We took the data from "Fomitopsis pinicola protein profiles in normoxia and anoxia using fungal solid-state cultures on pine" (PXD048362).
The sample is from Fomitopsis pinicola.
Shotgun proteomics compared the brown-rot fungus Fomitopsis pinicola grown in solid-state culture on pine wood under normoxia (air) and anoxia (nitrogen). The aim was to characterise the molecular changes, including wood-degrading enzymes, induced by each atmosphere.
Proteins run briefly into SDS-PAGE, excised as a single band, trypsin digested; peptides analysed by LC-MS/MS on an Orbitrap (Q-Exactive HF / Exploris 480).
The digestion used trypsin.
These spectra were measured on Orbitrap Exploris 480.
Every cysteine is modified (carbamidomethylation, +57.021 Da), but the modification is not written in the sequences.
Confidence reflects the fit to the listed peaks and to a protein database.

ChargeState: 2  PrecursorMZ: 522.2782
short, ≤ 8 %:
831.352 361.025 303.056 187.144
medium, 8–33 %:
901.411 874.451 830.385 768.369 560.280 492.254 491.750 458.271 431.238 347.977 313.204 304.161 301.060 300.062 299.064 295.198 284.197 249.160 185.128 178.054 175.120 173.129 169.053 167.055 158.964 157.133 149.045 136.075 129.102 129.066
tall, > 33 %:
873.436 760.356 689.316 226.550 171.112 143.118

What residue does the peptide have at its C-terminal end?
R, that is, arginine.

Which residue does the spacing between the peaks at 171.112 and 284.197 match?
The gap amounts to 113.085; the matching residue is leucine or isoleucine (L/I) at residue mass 113.084.

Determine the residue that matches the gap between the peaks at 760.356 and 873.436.
The gap amounts to 113.080; the matching residue is leucine or isoleucine (L/I) at residue mass 113.084.

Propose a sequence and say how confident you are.
AVLAEEGAAGR, probability 0.99

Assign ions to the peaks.
760.356	y8
143.118	a2
171.112	b2
689.316	y7
873.436	y9
560.280	y6
431.238	y5
175.120	y1
284.197	b3

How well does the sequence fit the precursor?
The m/z calculates to 522.2776, so the error is +1.1 ppm.

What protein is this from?
S-methyl-5'-thioadenosine phosphorylase (FOMPIDRAFT_1163698, S8E3Q6, Fomitopsis schrenkii), residues 154 to 164.